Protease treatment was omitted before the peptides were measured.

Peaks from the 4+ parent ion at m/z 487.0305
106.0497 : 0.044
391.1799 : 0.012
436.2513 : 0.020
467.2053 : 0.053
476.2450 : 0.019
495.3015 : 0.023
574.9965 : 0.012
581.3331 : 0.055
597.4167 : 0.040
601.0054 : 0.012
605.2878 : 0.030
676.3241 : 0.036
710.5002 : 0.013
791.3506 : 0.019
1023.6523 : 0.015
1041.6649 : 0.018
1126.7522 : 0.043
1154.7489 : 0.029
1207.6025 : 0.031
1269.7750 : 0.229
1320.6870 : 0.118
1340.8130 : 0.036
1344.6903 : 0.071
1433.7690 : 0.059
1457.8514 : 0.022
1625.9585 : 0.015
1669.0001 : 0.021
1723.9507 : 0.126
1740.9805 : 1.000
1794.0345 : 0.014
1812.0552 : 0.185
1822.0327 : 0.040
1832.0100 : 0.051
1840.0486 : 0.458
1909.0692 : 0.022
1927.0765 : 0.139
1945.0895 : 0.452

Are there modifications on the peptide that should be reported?
No.

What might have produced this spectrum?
{"IRKNILRFLDAERDVS": 0.99}

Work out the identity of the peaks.
m/z 106.0497: y1
m/z 476.2450: y4
m/z 605.2878: y5
m/z 676.3241: y6
m/z 791.3506: y7
m/z 1207.6025: y10
m/z 1320.6870: y11
m/z 1433.7690: y12
m/z 1832.0100: y15
m/z 1041.6649: b8
m/z 1154.7489: b9
m/z 1269.7750: b10
m/z 1340.8130: b11
m/z 1625.9585: b13
m/z 1740.9805: b14
m/z 1840.0486: b15
m/z 495.3015: b4-NH3
m/z 1023.6523: b8-H2O
m/z 1723.9507: b14-NH3
m/z 1822.0327: b15-H2O
m/z 1126.7522: a9
m/z 1812.0552: a15
m/z 1945.0895: precursor

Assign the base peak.
The peak at m/z 1740.9805 belongs to b14, i.e. the first 14 residues (IRKNILRFLDAERD), charge 1+.

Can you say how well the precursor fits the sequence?
Calculated m/z: 487.0299; error: +1.2 ppm.

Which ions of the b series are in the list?
b8, b9, b10, b11, b13, b14 and b15.